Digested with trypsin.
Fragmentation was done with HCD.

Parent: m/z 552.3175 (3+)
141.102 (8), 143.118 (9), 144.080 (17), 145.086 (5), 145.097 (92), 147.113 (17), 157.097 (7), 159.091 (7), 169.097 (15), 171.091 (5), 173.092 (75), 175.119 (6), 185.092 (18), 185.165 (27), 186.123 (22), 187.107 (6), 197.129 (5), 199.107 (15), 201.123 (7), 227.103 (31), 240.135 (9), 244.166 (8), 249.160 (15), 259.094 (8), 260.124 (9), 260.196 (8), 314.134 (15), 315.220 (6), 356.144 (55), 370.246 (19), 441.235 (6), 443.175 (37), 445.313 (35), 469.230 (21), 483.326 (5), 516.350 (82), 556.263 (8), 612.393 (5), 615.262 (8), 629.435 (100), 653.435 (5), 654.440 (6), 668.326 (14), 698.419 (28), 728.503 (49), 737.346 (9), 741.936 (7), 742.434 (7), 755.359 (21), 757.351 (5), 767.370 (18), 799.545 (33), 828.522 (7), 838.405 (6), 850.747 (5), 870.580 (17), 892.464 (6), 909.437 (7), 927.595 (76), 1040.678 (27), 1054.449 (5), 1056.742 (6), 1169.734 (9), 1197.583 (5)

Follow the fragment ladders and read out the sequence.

Precursor m/z 552.3175, charge 3+, neutral mass 1653.931 Da.

The y-ion series, read from the C-terminus, with a start of 19.018 (water plus a proton):
y1 147.113: +128.095 = K
y2 260.196: +113.083 = L/I
y3 445.313: +185.117 = K(+57.02)
y4 516.350: +71.037 = A
y5 629.435: +113.085 = L/I
y6 728.503: +99.068 = V
y7 799.545: +71.042 = A
y8 870.580: +71.035 = A
y9 927.595: +57.015 = G
y10 1040.678: +113.083 = L/I
y11 1169.734: +129.056 = E
Difference between MH+ and the last y ion: 485.20 = residues not identified by this step

b ions: N-terminus first, starting mass one proton (1.007):
b2 173.092: +172.085 = perhaps A + T (order unknown)
b3 260.124: +87.032 = S
b(n) 615.262: +355.138 = residues not identified by this step

b 260.124 plus y 1169.734 differs from the neutral mass plus two protons by 226.09 = perhaps E + P (order unknown)

These steps get as far as (172.085 Da)S(226.09 Da)ELGAAVLAK(+57.02)LK, leaving the gaps open. Read L as L or I.

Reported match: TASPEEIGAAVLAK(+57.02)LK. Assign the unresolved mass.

172.085 Da is TA, whose residues add up to 172.085.
226.09 Da is PE, whose residues add up to 226.095.
The peptide's calculated mass is 1653.930 Da.

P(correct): 85%
Labelled peaks: a2 at 145.10; y1 at 147.11; int SP-CO at 157.10; b2 at 173.09; int SP at 185.09; int PE-CO at 199.11; int PE at 227.10; int EE at 259.09; b3 at 260.12; y2 at 260.20; int SPE at 314.13; y5^2+ at 315.22; int PEE at 356.14; int LAK(+57.02) at 370.25; int SPEE at 443.18; y3 at 445.31; int PEEI at 469.23; int LAK(+57.02)L at 483.33; y4 at 516.35; b6 at 615.26; y5 at 629.44; y13^2+ at 698.42; y6 at 728.50; y14^2+ at 741.94; y14^2+ iso1 at 742.43; y7 at 799.55; b9-H2O at 838.41; y8 at 870.58; b10-H2O at 909.44; y9 at 927.60; y10 at 1040.68; y11 at 1169.73